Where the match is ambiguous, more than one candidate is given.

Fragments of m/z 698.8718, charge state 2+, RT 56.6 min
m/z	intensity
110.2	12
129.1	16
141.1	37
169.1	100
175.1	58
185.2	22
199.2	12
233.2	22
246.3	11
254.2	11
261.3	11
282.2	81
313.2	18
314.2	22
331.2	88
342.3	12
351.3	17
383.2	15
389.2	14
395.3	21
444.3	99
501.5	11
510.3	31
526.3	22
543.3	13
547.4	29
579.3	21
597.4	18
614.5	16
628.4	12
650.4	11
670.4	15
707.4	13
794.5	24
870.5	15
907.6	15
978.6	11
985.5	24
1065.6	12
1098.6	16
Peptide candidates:
  (+26.02)-AALIDC(+57.02)LAPDRR [good]
Calculated mass: 1395.7293 Da
Matched intensity: 70%
Observed mass: 1395.729 Da
Order not shown by the fragments: P9-D10
Identified fragments: y1 at 175.1, y2 at 331.2, y4 at 543.3, y5 at 614.5, y7 2+ at 444.3, y11 2+ at 650.4, b2 at 169.1, b3 at 282.2, b4 at 395.3, b5 at 510.3, b6 at 670.4, y2-H2O at 313.2, y2-NH3 at 314.2, y4-NH3 at 526.3, y5-NH3 at 597.4, y7-NH3 at 870.5, y8-NH3 at 985.5, y9-NH3 at 1098.6, a2 at 141.1, a3 at 254.2

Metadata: Recorded for this sample: organism: Salmonella enterica serovar Typhimurium; material: cells; medium: M9CA medium with glucose. Proteins were proteolysed with trypsin. The spectra were recorded on Orbitrap Fusion Lumos. Expect fragment mass errors of up to 0.5 m/z.